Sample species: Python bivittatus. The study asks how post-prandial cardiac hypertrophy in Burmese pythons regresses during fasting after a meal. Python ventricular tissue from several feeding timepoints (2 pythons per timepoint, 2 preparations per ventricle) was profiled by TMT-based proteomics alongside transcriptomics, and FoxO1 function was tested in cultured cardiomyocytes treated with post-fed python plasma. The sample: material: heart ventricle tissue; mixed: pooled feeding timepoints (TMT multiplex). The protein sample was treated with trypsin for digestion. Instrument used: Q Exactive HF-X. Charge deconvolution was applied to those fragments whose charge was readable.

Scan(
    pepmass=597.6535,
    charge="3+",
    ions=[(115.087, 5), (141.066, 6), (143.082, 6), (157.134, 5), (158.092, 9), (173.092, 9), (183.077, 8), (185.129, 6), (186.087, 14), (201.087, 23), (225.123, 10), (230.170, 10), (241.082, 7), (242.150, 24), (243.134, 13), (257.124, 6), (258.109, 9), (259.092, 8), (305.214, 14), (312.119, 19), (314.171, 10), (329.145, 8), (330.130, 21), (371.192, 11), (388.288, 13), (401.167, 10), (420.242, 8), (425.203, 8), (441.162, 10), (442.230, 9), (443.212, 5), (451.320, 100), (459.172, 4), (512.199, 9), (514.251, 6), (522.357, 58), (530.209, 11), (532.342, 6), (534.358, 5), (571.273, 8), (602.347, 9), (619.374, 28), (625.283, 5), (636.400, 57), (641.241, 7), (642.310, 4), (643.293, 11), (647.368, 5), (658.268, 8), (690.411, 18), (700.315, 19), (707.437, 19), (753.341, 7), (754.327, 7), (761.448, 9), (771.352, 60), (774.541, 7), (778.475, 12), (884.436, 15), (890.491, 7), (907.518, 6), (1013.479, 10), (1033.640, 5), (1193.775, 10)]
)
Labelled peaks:
mz,ion
451.32,y1
771.35,b7
522.36,y2
636.40,y3
619.37,y3-NH3
242.15,b2
201.09,EA internal
330.13,EAE internal
707.44,y4
700.32,b6
312.12,EAE-H2O internal
690.41,y4-NH3
884.44,b8
186.09,AN internal
305.21,cleaved tag
243.13,IE internal
778.48,y5
371.19,b3
225.12,b2-NH3
1013.48,b9
314.17,EAI internal
401.17,AEEA internal
173.09,EA-CO internal
258.11,QE internal
158.09,AN-CO internal
442.23,b4
761.45,y5-NH3
329.15,QEA internal
259.09,EE internal
425.20,b4-NH3
183.08,EA-H2O internal
571.27,b5
890.49,y6-NH3
241.08,EE-H2O internal
754.33,b7-NH3
753.34,b7-H2O
907.52,y6
257.12,AAN internal
143.08,AA internal
185.13,AI internal
157.13,AI-CO internal
115.09,AA-CO internal
443.21,EEAI internal
459.17,EAEE internal
Candidate: LQEAEEAIEAANAK(tmtpro)
Conf.: 99%
Modifications: a TMTpro tag on K14
Formula: C70[13C]7H128N18[15N]2O28
Calculated monoisotopic mass: 1789.9382 Da
Error: +0.2 ppm
Matched intensity: 82%
Bond coverage: 12 of 13
From protein: Myosin heavy chain, cardiac muscle isoform isoform X3 (LOC103050634, A0A9F2QWV4)
Measured neutral mass: 1789.939 Da
Order not fixed by the main ion series: L1-Q2